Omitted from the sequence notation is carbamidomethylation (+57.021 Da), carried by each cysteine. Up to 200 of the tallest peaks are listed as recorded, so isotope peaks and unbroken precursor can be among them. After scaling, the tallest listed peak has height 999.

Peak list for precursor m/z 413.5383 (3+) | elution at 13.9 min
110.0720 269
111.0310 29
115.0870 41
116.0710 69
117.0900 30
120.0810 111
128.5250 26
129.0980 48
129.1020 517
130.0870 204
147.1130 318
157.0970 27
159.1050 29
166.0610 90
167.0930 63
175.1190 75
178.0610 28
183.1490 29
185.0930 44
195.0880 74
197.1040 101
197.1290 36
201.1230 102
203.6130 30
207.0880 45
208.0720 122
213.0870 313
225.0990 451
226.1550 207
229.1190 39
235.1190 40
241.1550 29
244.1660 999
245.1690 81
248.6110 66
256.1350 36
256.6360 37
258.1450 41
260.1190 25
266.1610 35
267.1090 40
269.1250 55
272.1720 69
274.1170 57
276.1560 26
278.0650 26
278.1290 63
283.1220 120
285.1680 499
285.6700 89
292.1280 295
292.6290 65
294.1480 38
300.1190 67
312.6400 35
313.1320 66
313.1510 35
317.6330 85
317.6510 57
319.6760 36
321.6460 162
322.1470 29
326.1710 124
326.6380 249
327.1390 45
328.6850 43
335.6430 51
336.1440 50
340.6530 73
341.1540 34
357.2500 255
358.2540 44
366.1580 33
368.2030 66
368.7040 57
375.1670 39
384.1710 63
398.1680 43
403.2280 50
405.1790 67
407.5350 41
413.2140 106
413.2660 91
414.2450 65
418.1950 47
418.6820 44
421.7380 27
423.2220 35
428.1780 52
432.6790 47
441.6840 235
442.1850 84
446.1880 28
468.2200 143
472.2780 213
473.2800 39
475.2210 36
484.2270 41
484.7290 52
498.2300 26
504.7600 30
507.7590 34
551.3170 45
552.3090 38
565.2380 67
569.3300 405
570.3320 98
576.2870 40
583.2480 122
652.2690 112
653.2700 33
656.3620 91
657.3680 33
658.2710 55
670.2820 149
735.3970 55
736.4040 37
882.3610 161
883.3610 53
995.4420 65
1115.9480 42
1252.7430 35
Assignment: SHKDDSPDLPK (0.99)
Modified residues: none
Theoretical neutral mass: 1237.5939 Da
Protein match: Albumin (ALB, P02769)
Position in protein: 128-138
Species: Bos taurus
Measured neutral mass: 1237.593 Da
Termini: one end was not made by the enzyme
Residues the ladder does not order: K3-D4
Fragment annotation: y1 at 147.1130, y2 at 244.1660, y3 at 357.2500, y4 at 472.2780, y5 at 569.3300, y5^2+ at 285.1680, y6 at 656.3620, y6^2+ at 328.6850, y9^2+ at 507.7590, y10^2+ at 576.2870, b2 at 225.0990, b4 at 468.2200, b5 at 583.2480, b5^2+ at 292.1280, b6 at 670.2820, b6^2+ at 335.6430, b7^2+ at 384.1710, b8 at 882.3610, b8^2+ at 441.6840, b9 at 995.4420, b9^2+ at 498.2300, y1-H2O at 129.1020, y1-NH3 at 130.0870, y2-H2O at 226.1550, y5-H2O at 551.3170, y5-NH3 at 552.3090, y6-H2O^2+ at 319.6760, b2-H2O at 207.0880, b5-H2O at 565.2380, b5-H2O^2+ at 283.1220, b6-H2O at 652.2690, b6-H2O^2+ at 326.6380, b7-H2O^2+ at 375.1670, b8-H2O^2+ at 432.6790, a2 at 197.1040, prec-H2O^3+ at 407.5350, internal SP-CO at 157.0970, internal SP at 185.0930, internal DL-CO at 201.1230, internal PD at 213.0870, internal DL at 229.1190, internal HK at 266.1610, internal DSP at 300.1190, internal PDL at 326.1710, internal PDLP at 423.2220, internal KDDS at 446.1880, imm. H at 110.0720, y2 isotope at 245.1690, y5^2+ isotope at 285.6700, b5^2+ isotope at 292.6290, b6-H2O^2+ isotope at 327.1390, y3 isotope at 358.2540, b8^2+ isotope at 442.1850, y4 isotope at 473.2800, y5 isotope at 570.3320, b6-H2O isotope at 653.2700, y6 isotope at 657.3680, b8 isotope at 883.3610

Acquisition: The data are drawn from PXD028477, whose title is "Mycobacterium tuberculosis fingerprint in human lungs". Species listed for the study: Homo sapiens and Mycobacterium tuberculosis H37Rv. Experimental condition: material: exhaled breath condensate; extract: total protein, trypsin digest. Digestion was done with trypsin. Instrument for these spectra: Q Exactive HF-X.